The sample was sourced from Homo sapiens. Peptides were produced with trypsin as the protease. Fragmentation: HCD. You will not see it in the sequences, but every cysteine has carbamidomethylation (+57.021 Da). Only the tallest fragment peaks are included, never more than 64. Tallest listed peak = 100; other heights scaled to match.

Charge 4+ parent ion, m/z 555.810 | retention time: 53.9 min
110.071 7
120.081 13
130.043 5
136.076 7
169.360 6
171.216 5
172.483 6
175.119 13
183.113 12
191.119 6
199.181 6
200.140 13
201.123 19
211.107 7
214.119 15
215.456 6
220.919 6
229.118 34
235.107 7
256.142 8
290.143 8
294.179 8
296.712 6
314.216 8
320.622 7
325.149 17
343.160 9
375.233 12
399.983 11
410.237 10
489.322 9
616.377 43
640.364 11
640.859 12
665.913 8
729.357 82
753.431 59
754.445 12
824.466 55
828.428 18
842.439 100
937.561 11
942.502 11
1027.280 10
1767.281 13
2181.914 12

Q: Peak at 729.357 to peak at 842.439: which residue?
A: The separation is 113.082, consistent with leucine or isoleucine (L/I) at residue mass 113.084.

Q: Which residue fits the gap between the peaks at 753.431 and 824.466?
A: gap=71.035; residue=alanine (A); residue mass=71.037

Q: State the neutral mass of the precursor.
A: M = (m/z − 1.00728) × 4 = 2219.211 Da.

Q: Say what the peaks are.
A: y1 175.119; y3 375.233; y5 616.377; y6 753.431; y7 824.466; y8 937.561; y11++ 640.364; b2 201.123; b6 729.357; b7 842.439; b2-H2O 183.113; int VN 214.119; int LD 229.118; int EVN-H2O 325.149; int EVN 343.160; imm H 110.071; imm Y 136.076

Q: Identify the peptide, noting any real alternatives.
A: LSHYLDIVEVNIAHQISLR
Posterior probability: 99%
Could also be: none

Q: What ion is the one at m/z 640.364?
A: The identity of the m/z 640.364 peak is y11++: the last 11 residues (EVNIAHQISLR), charge 2+.

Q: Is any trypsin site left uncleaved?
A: Missed sites: 0.